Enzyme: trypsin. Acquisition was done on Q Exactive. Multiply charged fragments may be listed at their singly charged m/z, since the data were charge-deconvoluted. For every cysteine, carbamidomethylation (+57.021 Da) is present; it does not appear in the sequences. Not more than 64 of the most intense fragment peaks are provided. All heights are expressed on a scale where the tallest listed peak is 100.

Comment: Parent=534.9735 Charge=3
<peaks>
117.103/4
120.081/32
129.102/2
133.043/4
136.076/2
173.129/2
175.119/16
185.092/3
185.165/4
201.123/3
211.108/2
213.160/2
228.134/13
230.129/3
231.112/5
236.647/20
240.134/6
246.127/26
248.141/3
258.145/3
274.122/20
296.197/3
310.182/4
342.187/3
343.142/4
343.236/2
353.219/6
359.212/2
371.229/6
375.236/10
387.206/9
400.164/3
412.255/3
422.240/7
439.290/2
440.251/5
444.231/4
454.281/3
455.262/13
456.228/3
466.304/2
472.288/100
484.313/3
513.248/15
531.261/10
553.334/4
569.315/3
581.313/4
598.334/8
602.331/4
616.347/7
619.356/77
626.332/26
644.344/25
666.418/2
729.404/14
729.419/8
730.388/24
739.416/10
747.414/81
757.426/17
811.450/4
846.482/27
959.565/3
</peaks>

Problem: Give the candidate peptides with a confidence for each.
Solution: CIIGSLLVQFPSLR
Confidence: high, 99%

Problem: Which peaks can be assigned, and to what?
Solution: 120.081: F immonium | 133.043: a1 | 173.129: internal SL-28 | 175.119: y1 | 185.092: internal PS | 185.165: internal LV-28 | 201.123: internal SL | 213.160: internal LV | 228.134: y4-17^2+ | 236.647: y4^2+ | 240.134: internal IGS-18 | 246.127: a2 | 258.145: internal IGS | 274.122: b2 | 310.182: y5^2+ | 359.212: a3 | 371.229: internal IIGS | 375.236: y3 | 387.206: b3 | 444.231: b4 | 454.281: y4-18 | 455.262: y4-17 | 472.288: y4 | 513.248: b5-18 | 531.261: b5 | 602.331: y5-17 | 616.347: a6 | 619.356: y5 | 626.332: b6-18 | 644.344: b6 | 729.404: y6-18 | 730.388: y6-17 | 739.416: b7-18 | 747.414: y6 | 757.426: b7 | 846.482: y7 | 959.565: y8

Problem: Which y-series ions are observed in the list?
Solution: y1, y3, y4, y5, y6, y7 and y8.

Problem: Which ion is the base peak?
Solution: m/z 472.288 is identified as y4, representing the last 4 residues (PSLR), charge 1+.

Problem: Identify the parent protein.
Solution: 3'(2'),5'-bisphosphate nucleotidase 1 (NEMVEDRAFT_v1g210710, A7SDS6), residues 61 to 74.

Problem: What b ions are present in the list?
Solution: b2, b3, b4, b5, b6 and b7.